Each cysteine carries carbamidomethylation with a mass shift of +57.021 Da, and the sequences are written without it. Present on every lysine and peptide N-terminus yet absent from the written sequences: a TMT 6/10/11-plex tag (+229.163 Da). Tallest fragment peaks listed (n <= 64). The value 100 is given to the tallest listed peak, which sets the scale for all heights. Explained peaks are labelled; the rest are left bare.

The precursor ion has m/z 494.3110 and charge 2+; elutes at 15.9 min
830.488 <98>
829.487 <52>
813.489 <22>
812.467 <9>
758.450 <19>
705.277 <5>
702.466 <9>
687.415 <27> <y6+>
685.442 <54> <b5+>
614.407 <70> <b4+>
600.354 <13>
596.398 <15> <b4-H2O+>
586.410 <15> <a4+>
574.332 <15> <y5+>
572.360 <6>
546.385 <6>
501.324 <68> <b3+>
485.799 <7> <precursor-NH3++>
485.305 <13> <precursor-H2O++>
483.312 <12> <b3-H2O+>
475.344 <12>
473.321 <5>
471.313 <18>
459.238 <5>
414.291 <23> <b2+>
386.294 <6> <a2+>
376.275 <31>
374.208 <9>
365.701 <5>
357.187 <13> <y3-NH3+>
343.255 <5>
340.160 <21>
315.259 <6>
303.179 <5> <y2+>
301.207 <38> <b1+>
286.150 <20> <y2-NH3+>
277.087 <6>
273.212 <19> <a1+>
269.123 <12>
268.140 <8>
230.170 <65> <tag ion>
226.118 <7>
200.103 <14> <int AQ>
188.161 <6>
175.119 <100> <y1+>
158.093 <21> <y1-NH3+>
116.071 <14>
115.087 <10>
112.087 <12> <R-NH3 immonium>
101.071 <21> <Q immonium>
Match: ALSIAQR
Confidence: toss-up
Next best: ALSLAQR, toss-up
Neutral mass: 986.607 Da

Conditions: The sample was taken from Gallus gallus. Recorded for this sample: strain: specific-pathogen-free chicken; material: bursa of Fabricius; fraction: 5. Cleaved with trypsin. The peptide ions were fragmented by HCD; the mass spectrometer was Q Exactive Plus.